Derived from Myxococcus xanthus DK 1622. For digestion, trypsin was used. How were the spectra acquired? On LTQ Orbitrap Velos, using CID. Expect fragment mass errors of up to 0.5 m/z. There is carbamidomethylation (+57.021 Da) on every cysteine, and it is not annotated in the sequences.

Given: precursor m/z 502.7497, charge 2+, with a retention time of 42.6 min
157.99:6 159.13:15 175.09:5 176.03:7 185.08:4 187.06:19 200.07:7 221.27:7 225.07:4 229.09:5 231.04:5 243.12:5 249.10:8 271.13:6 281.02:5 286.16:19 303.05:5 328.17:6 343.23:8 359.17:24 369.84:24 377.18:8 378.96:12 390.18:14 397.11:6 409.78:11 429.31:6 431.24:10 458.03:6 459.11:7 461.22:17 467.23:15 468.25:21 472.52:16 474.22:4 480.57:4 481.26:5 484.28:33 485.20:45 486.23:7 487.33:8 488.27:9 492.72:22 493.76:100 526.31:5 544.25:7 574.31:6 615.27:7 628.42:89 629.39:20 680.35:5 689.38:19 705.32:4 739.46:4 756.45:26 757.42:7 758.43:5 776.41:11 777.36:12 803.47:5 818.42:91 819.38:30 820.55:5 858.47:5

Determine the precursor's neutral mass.
1003.485 Da; that is (m/z − 1.00728) times 2.

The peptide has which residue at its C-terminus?
Lysine [K].

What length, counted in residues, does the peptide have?
Number of residues: 9.

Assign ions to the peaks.
390.18 = y3, 461.22 = y4, 574.31 = y5, 689.38 = y6, 818.42 = y7, 409.78 = y7^2, 187.06 = b2, 431.24 = b4, 544.25 = b5, 615.27 = b6, 858.47 = b8, 526.31 = b5-H2O, 159.13 = a2, 493.76 = precursor-H2O^2, 819.38 = y7 M+1

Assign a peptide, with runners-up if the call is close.
SVEDIANEK, 0.99

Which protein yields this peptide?
Transcription termination/antitermination protein NusA (nusA, Q1DAM8), residues 500 to 508.

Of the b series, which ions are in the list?
b2, b4, b5, b6 and b8.

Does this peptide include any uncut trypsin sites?
No site was missed.

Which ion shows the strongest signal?
m/z: 493.76 | Ion: precursor-H2O^2 | Description: the whole peptide after loss of water